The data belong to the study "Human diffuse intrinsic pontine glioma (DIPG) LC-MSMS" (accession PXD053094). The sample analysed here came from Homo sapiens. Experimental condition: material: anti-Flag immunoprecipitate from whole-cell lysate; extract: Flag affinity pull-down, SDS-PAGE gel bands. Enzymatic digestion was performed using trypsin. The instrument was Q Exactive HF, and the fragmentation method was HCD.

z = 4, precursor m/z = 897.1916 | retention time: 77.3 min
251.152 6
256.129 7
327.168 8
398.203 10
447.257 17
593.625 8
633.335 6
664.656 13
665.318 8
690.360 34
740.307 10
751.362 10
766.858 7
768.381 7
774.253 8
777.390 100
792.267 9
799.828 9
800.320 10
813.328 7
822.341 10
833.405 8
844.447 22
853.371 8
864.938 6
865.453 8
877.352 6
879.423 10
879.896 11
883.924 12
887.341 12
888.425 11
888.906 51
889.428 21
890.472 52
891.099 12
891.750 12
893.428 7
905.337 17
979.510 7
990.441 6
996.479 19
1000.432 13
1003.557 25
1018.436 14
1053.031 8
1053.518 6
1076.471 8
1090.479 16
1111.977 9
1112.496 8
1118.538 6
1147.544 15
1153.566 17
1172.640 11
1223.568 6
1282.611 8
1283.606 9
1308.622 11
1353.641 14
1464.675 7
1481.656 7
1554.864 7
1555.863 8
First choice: HIDIHPENTHILDGNAVDLQAEC(+71.04)DAFEEKIK
Confidence in the match: weak, 40%
Observed mass: 3584.737 Da
Fragment annotation: {"b2": 251.152, "b18(3+)": 664.656, "y17(3+)": 665.318, "b13(2+)": 768.381, "b16(2+)": 889.428, "y8": 979.510, "b18(2+)": 996.479, "b19(2+)": 1053.031, "y9": 1153.566, "y10": 1282.611, "y10 iso1": 1283.606, "y11": 1353.641, "y12-17": 1464.675}